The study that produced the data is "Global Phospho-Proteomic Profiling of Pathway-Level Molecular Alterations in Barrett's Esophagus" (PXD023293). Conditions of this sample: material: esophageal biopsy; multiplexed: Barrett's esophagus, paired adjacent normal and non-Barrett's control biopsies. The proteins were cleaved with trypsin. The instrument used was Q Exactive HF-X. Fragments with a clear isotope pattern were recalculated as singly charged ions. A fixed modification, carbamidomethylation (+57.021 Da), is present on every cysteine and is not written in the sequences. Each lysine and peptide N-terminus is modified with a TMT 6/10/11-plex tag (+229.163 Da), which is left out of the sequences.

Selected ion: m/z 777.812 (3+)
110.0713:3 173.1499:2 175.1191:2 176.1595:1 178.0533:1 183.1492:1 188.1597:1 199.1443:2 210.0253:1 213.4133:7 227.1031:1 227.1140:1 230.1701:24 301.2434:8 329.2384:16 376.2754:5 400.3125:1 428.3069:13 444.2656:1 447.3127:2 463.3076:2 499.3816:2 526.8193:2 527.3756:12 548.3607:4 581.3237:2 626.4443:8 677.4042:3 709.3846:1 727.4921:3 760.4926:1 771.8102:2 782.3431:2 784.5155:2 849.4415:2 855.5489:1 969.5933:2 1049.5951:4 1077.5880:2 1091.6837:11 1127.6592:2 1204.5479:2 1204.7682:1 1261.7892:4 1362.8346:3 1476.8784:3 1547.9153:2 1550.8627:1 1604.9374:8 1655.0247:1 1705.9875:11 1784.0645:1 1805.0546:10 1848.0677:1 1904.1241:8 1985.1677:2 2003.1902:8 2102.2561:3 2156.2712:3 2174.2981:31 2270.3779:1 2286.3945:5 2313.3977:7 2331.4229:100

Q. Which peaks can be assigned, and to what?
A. y1 (376.2754), y2 (447.3127), y3 (548.3607), y4 (677.4042), y6 (1091.6837), y7 (1204.7682), y8 (1261.7892), y9 (1362.8346), y10 (1476.8784), y11 (1547.9153), y12 (1604.9374), y13 (1705.9875), y14 (1805.0546), y15 (1904.1241), y16 (2003.1902), b1 (329.2384), b2 (428.3069), b3 (527.3756), b4 (626.4443), b5 (727.4921), b6 (784.5155), b7 (855.5489), b8 (969.5933), b10 (1127.6592), b13 (1655.0247), b14 (1784.0645), y16-H2O (1985.1677), a1 (301.2434), a2 (400.3125), a3 (499.3816), prec-H2O 3+ (771.8102), prec (2331.4229), int(VV) (199.1443), intact tag (230.1701)

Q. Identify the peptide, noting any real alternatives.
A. VVVVTGANTGIGKETAK, probability 0.99

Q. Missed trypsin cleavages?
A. 1 skipped, after K13.

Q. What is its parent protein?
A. Retinol dehydrogenase 11 (RDH11, Q8TC12), residues 43 to 59.